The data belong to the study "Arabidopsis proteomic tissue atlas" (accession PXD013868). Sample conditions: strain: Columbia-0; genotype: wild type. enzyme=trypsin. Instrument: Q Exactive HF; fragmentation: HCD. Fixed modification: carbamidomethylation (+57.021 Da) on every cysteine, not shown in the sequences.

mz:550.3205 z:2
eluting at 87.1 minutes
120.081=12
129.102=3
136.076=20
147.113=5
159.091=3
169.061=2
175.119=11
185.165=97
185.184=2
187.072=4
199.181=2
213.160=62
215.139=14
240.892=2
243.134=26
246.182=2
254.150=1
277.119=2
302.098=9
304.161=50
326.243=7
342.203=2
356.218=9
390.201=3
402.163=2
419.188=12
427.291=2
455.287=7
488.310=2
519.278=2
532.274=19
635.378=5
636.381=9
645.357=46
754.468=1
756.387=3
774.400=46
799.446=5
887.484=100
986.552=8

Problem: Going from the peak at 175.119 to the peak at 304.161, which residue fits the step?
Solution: Gap of 129.042 observed, consistent with residue mass 129.043 for glutamate (E).

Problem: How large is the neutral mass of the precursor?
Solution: Result 1098.626 Da; calc: (m/z − 1.00728) × 2.

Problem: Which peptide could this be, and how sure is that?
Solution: LVLELIDER
Confidence in the match: 99%

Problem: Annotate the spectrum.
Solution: y1 (175.119) | a2 (185.165) | b2 (213.160) | int LE-28 (215.139) | int LE (243.134) | y2 (304.161) | b3 (326.243) | int VLE (342.203) | int LEL (356.218) | y3-17 (402.163) | y3 (419.188) | a4 (427.291) | b4 (455.287) | y4 (532.274) | y5 (645.357) | y6-18 (756.387) | y6 (774.400) | y7 (887.484) | y8 (986.552)

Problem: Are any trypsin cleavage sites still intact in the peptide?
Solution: The peptide contains none.

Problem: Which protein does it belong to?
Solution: (thale cress) hypothetical protein (AT9943_LOCUS17649, A0A7G2F699), residues 2744 to 2752; the same sequence is also encoded elsewhere (other genes: 6).